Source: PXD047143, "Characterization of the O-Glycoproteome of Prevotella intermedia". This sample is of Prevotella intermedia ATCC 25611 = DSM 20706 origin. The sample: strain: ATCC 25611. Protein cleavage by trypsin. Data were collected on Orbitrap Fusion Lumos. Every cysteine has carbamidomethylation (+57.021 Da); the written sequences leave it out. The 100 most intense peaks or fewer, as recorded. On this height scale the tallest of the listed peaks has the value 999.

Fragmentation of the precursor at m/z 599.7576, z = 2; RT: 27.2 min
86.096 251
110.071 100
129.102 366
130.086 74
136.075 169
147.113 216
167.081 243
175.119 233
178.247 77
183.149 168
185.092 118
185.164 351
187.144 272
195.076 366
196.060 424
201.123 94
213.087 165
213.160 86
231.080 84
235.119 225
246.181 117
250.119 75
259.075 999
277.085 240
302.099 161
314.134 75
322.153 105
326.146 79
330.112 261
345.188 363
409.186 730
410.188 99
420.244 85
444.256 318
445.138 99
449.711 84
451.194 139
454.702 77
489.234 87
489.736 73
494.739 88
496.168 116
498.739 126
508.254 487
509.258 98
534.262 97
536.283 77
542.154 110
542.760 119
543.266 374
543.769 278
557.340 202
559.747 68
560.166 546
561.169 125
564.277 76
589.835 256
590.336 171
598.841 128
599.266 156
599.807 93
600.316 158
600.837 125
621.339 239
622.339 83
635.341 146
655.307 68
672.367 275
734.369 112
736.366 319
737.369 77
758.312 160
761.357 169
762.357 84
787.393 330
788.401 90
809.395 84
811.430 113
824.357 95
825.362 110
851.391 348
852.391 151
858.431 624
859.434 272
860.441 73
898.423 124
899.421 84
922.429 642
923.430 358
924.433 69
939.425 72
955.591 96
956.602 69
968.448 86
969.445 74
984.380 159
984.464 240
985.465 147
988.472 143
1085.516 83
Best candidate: EM(ox)ADDLVSM(ox)R (0.99)
Molecular formula: C46H79N13O20S2
Theoretical neutral mass: 1197.5006 Da
Mass error: +0.1 ppm
Explained intensity: 50%
Protein: Threonine--tRNA ligase (thrS, A0A1P8JL00)
Organism: Prevotella intermedia
Observed mass: 1197.501 Da
Residues the ladder does not order: E1-M2
Explained peaks:
mz,ion
175.12,y1+
322.15,y2+
409.19,y3+
508.25,y4+
621.34,y5+
736.37,y6+
851.39,y7+
922.43,y8+
277.09,b2+
345.19,y3-CH4SO+
444.26,y4-CH4SO+
557.34,y5-CH4SO+
672.37,y6-CH4SO+
787.39,y7-CH4SO+
858.43,y8-CH4SO+
213.09,b2-CH4SO+
259.08,b2-H2O+
330.11,b3-H2O+
445.14,b4-H2O+
560.17,b5-H2O+
302.10,internal-ADD
86.10,Imm-L/I
410.19,y3+ isotope
509.26,y4+ isotope
561.17,b5-H2O+ isotope
622.34,y5+ isotope
737.37,y6+ isotope
788.40,y7-CH4SO+ isotope
852.39,y7+ isotope
859.43,y8-CH4SO+ isotope
860.44,y8-CH4SO+ 2nd isotope
923.43,y8+ isotope
924.43,y8+ 2nd isotope